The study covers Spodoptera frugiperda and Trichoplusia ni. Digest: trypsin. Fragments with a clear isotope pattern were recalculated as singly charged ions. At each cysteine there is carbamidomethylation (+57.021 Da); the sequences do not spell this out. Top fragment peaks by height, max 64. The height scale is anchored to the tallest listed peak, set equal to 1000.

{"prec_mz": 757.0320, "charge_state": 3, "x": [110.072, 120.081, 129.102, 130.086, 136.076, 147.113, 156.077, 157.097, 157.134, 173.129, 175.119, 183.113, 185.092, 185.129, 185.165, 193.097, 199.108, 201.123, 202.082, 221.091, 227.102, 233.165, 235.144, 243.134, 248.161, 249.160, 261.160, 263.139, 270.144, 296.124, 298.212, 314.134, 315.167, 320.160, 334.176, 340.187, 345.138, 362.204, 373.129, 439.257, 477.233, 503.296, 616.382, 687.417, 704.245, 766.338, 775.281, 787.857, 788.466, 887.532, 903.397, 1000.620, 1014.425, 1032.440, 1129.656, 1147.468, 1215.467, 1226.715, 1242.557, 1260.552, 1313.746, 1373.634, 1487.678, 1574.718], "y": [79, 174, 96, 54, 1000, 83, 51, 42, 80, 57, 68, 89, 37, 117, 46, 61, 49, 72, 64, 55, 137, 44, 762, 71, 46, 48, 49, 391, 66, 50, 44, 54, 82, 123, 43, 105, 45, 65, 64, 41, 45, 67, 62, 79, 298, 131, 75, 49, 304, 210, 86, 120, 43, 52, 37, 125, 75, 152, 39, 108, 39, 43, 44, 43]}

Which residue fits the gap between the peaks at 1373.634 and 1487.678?
The interval measures 114.044 and matches asparagine (N), residue mass 114.043.

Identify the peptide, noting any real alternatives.
YVVGYLSNLLDEHGTMDNTK (99%)

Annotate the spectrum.
147.113 -> y1; 248.161 -> y2; 477.233 -> y4; 766.338 -> y7; 903.397 -> y8; 1032.440 -> y9; 1147.468 -> y10; 1260.552 -> y11; 1373.634 -> y12; 1487.678 -> y13; 1574.718 -> y14; 787.857 -> y14^2; 263.139 -> b2; 362.204 -> b3; 129.102 -> y1-H2O; 130.086 -> y1-NH3; 296.124 -> y5-NH3^2; 1014.425 -> y9-H2O; 235.144 -> a2; 157.097 -> internal VG; 173.129 -> internal LS-CO; 183.113 -> internal LS-H2O; 193.097 -> internal GY-CO; 201.123 -> internal LS; 202.082 -> internal SN; 221.091 -> internal GY; 315.167 -> internal LSN; 320.160 -> internal VGY; 334.176 -> internal GYL; 110.072 -> imm(H); 136.076 -> imm(Y)

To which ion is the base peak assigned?
Peak at m/z 136.076, assigned imm(Y): the immonium ion of tyrosine.

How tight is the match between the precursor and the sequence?
Using the theoretical m/z of 757.0317, one obtains an error of +0.4 ppm.